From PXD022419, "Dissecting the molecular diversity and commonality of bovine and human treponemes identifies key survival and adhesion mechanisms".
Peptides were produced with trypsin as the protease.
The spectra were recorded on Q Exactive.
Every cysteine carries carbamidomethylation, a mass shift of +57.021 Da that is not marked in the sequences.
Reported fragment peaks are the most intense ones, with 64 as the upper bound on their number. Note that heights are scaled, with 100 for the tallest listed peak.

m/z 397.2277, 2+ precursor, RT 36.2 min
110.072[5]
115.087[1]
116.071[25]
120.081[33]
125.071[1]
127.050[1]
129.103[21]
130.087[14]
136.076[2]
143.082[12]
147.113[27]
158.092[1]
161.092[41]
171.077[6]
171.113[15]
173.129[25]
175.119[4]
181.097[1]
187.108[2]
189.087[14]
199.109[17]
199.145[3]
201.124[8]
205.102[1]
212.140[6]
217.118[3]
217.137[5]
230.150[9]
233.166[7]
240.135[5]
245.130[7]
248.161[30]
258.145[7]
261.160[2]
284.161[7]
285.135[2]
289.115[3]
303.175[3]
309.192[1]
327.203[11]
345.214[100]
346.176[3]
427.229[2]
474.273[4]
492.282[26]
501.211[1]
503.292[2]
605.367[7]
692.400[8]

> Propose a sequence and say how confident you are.
TSLFPTK (0.99)

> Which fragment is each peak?
- imm F, 120.081
- y1-H2O, 129.103
- y1-NH3, 130.087
- y1, 147.113
- a2, 161.092
- b2-H2O, 171.077
- internal PT-CO, 171.113
- internal SL-CO, 173.129
- internal PT-H2O, 181.097
- b2, 189.087
- internal PT, 199.109
- internal SL, 201.124
- y2-H2O, 230.150
- internal LF-CO, 233.166
- internal FP, 245.130
- y2, 248.161
- internal LF, 261.160
- b3-H2O, 284.161
- y3-H2O, 327.203
- y3, 345.214
- internal FPT, 346.176
- y4-H2O, 474.273
- y4, 492.282
- y5, 605.367
- y6, 692.400

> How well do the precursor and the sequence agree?
The deviation from the calculated m/z of 397.2264 is +3.4 ppm.

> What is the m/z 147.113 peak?
That peak, m/z 147.113, is y1: the last residue (K), charge 1+.

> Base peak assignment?
m/z 345.214: y3, the last 3 residues (PTK), charge 1+.

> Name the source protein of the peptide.
Protein-glutamate methylesterase/protein-glutamine glutaminase (cheB, A0A0B7GRT4, Treponema phagedenis), residues 166 to 172.